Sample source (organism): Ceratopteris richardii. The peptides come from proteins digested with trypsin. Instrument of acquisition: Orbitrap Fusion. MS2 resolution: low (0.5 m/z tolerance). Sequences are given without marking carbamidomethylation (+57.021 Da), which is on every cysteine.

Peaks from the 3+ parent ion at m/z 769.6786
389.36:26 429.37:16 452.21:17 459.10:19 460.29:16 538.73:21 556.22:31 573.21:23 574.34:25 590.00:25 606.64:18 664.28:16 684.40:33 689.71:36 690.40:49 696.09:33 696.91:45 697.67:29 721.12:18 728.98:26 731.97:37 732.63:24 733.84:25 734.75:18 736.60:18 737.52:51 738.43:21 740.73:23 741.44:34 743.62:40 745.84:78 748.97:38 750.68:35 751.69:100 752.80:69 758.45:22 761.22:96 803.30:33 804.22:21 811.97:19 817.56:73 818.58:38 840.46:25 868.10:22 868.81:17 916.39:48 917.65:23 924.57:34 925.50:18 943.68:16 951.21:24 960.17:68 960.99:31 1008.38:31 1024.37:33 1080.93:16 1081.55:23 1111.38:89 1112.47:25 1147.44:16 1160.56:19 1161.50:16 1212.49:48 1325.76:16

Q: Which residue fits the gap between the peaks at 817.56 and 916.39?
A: Difference 98.83, in line with valine (V) (residue mass 99.07).

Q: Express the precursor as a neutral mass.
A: In daltons, 2306.014, from (m/z − 1.00728) × 3.

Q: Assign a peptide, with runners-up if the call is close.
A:
#1 KSENPEAM(+15.99)DEDEVDEIAEIK 0.99

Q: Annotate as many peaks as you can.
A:
389.36 y(3)
452.21 b(8)++
556.22 b(5)
573.21 y(5)
574.34 b(10)++
696.09 b(12)++
745.84 b(13)++
803.30 b(14)++
811.97 y(14)++
817.56 y(7)
818.58 y(7) M+1
916.39 y(8)
924.57 b(16)++
960.17 b(17)++
1024.37 b(18)++
1080.93 b(19)++ or y(19)-H2O++
1147.44 b(10)
1160.56 y(10)
1161.50 y(10) M+1

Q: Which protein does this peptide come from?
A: Uncharacterized protein (KP509_14G014100, A0A8T2TAF8), residues 721 to 740.

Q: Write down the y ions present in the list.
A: y3, y5, y7, y8, y10 and y14.

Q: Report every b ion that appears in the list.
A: b5, b8, b10, b12, b13, b14, b16, b17 and b18.